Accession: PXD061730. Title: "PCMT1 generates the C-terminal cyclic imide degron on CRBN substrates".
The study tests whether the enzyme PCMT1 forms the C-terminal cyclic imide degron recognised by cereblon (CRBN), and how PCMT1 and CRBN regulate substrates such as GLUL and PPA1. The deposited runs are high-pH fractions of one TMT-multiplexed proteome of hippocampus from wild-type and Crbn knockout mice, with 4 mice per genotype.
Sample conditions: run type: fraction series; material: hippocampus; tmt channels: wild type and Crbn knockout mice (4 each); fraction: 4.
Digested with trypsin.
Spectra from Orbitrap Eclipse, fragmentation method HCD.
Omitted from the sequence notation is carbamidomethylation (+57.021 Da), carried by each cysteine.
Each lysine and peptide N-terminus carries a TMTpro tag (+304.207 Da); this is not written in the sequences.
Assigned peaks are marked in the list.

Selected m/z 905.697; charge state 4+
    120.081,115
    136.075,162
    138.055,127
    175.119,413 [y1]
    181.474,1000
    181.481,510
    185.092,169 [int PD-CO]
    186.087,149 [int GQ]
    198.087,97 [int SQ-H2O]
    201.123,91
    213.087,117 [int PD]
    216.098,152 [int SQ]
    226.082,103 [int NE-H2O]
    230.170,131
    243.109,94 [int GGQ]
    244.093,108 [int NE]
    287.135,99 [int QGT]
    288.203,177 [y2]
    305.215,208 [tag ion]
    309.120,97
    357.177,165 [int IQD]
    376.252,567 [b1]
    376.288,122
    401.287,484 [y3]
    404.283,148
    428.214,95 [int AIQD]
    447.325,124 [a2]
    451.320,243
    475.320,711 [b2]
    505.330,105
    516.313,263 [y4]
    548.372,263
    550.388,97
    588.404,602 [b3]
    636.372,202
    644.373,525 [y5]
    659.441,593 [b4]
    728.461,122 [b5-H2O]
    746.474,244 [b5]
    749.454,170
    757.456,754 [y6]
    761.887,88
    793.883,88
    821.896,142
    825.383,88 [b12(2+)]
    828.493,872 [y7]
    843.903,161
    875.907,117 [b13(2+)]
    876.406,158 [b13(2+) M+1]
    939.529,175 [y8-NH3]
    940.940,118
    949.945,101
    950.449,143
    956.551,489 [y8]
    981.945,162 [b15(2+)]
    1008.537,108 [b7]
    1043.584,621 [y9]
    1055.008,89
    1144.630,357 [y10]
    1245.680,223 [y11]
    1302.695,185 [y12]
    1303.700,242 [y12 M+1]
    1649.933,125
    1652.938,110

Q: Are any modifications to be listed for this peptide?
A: Yes, namely oxidation on M6 and oxidation on M11.

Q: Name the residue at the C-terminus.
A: R, that is, arginine.

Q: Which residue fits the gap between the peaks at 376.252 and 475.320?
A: A residue mass of 99.068, that of valine (V), matches the observed gap of 99.068.

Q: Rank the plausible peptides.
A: {"AVLASM[Oxidation]DNENM[Oxidation]HTPDIGGQGTTSQAIQDIIR": "99%"}

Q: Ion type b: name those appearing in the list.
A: b1, b2, b3, b4, b5, b7, b12, b13 and b15.

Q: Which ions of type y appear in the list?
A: y1, y2, y3, y4, y5, y6, y7, y8, y9, y10, y11 and y12.